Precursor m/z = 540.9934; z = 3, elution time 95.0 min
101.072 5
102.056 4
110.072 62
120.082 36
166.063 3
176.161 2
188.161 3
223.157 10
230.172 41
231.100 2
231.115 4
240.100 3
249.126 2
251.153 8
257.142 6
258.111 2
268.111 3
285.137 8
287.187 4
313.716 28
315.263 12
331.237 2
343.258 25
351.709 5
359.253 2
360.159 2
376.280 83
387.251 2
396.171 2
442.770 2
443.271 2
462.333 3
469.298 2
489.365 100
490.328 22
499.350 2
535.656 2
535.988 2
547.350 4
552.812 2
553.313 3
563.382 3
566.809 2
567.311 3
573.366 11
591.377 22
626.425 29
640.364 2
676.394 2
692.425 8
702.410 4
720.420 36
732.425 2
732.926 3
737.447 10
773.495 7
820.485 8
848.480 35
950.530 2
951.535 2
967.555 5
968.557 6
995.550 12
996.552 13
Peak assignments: 101.072 is imm(Q), 102.056 is imm(E), 110.072 is imm(H), 120.082 is imm(F), 223.157 is int(HL-CO), 230.172 is intact tag, 231.100 is int(TE), 231.115 is int(FT-H2O), 240.100 is int(EQ-H2O), 249.126 is int(FT), 251.153 is int(HL), 257.142 is int(FH-CO), 258.111 is int(EQ), 285.137 is int(FH), 313.716 is y3 2+, 315.263 is a1, 343.258 is b1, 359.253 is y1-NH3, 376.280 is y1, 387.251 is y4 2+, 442.770 is y5-NH3 2+, 443.271 is y5-NH3 2+ iso1, 462.333 is a2, 489.365 is y2, 490.328 is b2, 563.382 is a3, 566.809 is b7 2+, 567.311 is b7 2+ iso1, 573.366 is b3-H2O, 591.377 is b3, 626.425 is y3, 692.425 is a4, 702.410 is b4-H2O, 720.420 is b4, 773.495 is y4, 820.485 is a5, 848.480 is b5, 967.555 is a6, 968.557 is a6 iso1, 995.550 is b6, 996.552 is b6 iso1
Possible identities:
* (tmt)-IFTEQFHLK(tmt) (confidence 99%)
Modifications: a TMT 6/10/11-plex tag on the N-terminus and a TMT 6/10/11-plex tag on K9; Chemical formula: C72[13C]8H123N15[15N]2O18; Theoretical neutral mass: 1619.9441 Da; Precursor error: +8.8 ppm; Intensity explained: 91%; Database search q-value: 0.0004; Source protein: GMP synthase [glutamine-hydrolyzing] (guaA, B8FNW7); Order taken from the database: none

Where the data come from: Derived from Desulfitobacterium hafniense DCB-2. Sample conditions: strain: DCB-2; material: cells; extract: OFF-Gel peptide fraction; fraction: 09. The digest was prepared with trypsin. These are HCD spectra acquired on Orbitrap Fusion Lumos.